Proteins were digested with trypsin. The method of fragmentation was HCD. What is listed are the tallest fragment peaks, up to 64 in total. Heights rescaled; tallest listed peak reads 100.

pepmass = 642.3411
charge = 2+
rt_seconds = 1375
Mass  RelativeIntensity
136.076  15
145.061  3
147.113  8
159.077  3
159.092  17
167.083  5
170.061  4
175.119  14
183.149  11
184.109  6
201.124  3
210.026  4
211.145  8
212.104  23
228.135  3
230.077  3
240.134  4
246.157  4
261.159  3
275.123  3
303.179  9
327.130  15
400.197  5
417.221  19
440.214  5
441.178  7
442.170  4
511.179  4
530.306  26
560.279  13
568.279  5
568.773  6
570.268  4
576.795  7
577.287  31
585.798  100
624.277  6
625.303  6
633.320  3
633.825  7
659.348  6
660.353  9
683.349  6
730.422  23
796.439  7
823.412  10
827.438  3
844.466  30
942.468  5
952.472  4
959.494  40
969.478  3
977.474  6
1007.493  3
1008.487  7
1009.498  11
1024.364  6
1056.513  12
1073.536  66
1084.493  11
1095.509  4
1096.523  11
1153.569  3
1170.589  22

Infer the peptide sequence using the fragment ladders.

Given a precursor m/z of 642.3411 and a charge of 2+, the neutral mass equals 1282.668 Da.

y-ion ladder, read starting at the C-terminus, from H2O plus a proton (19.018):
y1 175.119: +156.101 = R
y2 303.179: +128.060 = Q
y3 417.221: +114.042 = N
y4 530.306: +113.085 = L/I
y6 730.422: +200.116 = possibly L/I + S, or T + V
y7 844.466: +114.044 = N
y8 959.494: +115.028 = D
y9 1073.536: +114.042 = N
y10 1170.589: +97.053 = P
End of the y ladder to MH+: 113.09 = L/I

The b ladder begins at 1.007 (a proton) and is read from the N-terminus:
b2 211.145: +210.138 = possibly L/I + P
b4 440.214: +229.069 = possibly D + N

Putting the steps together: LPNDN[200.116 Da]LNQR. This is not a full sequence. L stands for leucine or isoleucine, which have the same mass.

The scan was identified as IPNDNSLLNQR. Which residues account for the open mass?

The gap of 200.116 is SL, calculated 200.116.
The whole peptide comes to 1282.663 Da, against 1282.668 measured.

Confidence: secure, 99%
Assigned peaks:
y1	175.119
a2	183.149
internal-PN-CO	184.109
internal-SL	201.124
b2	211.145
internal-PN	212.104
internal-LN	228.135
internal-ND	230.077
y2	303.179
internal-PND	327.130
y3-NH3	400.197
y3	417.221
b4	440.214
y4	530.306
y10-H2O++	576.795
y10-NH3++	577.287
y10++	585.798
prec-NH3++	633.825
y6	730.422
y7-NH3	827.438
y7	844.466
y8-NH3	942.468
y8	959.494
y9-NH3	1056.513
y9	1073.536
y10-NH3	1153.569
y10	1170.589